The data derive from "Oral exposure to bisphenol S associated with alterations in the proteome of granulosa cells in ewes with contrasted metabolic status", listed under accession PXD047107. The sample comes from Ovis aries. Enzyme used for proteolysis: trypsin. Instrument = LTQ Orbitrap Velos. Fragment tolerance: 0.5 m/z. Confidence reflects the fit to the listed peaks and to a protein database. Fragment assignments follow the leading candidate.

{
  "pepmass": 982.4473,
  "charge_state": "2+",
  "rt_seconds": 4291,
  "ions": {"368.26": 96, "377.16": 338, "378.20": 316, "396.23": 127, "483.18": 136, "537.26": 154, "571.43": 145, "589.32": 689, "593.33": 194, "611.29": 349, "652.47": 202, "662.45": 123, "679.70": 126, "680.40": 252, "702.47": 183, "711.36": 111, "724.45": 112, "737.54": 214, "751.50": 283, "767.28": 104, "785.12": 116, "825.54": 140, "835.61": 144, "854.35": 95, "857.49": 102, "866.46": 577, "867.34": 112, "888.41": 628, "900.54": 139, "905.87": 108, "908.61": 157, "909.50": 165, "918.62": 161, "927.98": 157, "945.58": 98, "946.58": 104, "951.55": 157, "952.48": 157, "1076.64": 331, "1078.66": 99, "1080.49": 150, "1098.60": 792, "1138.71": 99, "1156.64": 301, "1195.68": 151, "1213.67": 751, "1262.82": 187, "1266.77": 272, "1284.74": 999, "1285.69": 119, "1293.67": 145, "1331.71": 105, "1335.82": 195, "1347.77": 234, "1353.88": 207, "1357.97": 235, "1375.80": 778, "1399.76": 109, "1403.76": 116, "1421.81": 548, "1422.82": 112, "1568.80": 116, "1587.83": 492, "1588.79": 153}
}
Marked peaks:
ion	m/z
y3 +TEK	377.16
y5 +PD	589.32
y6 +L	702.47
y9 +IC[+57.0215]T	1076.64
y10 +D[+21.9819]	1213.67
y11 +A	1284.74
y12 +H	1421.81
y12(2+)	711.36
y13 +F	1568.80
y13(2+)	785.12
y14(2+) +T	835.61
b3 +FFT	396.23
b5 +FH	680.40
b6 +A	751.50
b7 +D[+21.9819]	888.41
b11	1375.80
b13 +PD	1587.83
y5-H2O	571.43
y8-H2O	945.58
y8-NH3	946.58
y10-H2O	1195.68
y12-H2O	1403.76
b5-H2O	662.45
a3	368.26
a5	652.47
a11	1347.77
y11 iso1	1285.69
y12 iso1	1422.82
b13 iso1	1588.79
Peptide call: FFTFHADIC[+57.0215]TLPDTEK + a sodium ion in place of a proton (+21.982 Da) (site open)
Confidence in the match: 90%